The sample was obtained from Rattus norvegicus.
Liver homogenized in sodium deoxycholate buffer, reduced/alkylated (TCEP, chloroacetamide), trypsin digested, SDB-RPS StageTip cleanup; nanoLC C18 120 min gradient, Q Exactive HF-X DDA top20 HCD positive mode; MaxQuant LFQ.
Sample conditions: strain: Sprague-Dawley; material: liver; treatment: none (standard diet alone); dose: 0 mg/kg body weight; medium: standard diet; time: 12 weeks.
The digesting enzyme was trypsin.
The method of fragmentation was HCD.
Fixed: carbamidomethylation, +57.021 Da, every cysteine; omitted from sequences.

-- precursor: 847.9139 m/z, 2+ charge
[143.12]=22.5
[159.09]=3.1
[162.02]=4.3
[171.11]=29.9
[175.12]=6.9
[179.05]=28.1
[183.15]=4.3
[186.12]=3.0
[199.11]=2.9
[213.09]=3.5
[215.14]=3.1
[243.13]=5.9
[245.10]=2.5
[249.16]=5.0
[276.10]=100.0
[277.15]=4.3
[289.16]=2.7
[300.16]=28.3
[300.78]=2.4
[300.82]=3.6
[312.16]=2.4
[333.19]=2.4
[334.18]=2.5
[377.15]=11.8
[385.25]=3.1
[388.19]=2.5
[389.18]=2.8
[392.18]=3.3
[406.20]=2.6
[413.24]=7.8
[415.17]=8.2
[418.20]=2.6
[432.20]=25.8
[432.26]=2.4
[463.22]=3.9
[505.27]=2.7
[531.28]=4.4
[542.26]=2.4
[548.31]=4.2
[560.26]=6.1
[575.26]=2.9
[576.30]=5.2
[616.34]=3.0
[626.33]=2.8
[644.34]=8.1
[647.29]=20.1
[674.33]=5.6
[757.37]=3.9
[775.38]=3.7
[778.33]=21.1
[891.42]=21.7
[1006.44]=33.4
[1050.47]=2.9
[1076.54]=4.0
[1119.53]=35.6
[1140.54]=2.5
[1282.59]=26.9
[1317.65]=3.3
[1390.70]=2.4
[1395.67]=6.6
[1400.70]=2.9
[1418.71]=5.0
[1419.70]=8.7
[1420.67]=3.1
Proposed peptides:
1. GLELYLDLMSQPCR: 99%
PTMs: only the fixed ones | Elemental formula: C73H119N19O23S2 | Monoisotopic mass: 1693.8168 Da | Mass error: -2.1 ppm | Explained intensity: 56% | Bonds covered: 11 of 13 | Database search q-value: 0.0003
Fragment assignments: y9 1119.53, y8 1006.44, b2 171.11, b3 300.16, y10 1282.59, y3 432.20, a2 143.12, y7 891.42, y6 778.33, y5 647.29, y3-NH3 415.17, b4 413.24, y1 175.12, y11 1395.67, y4 560.26, internal LE 243.13, b5 576.30, internal LY-CO 249.16, internal LY 277.15, a5 548.31, internal YLD 392.18, internal LE-CO 215.14, a4 385.25, internal LYLD 505.27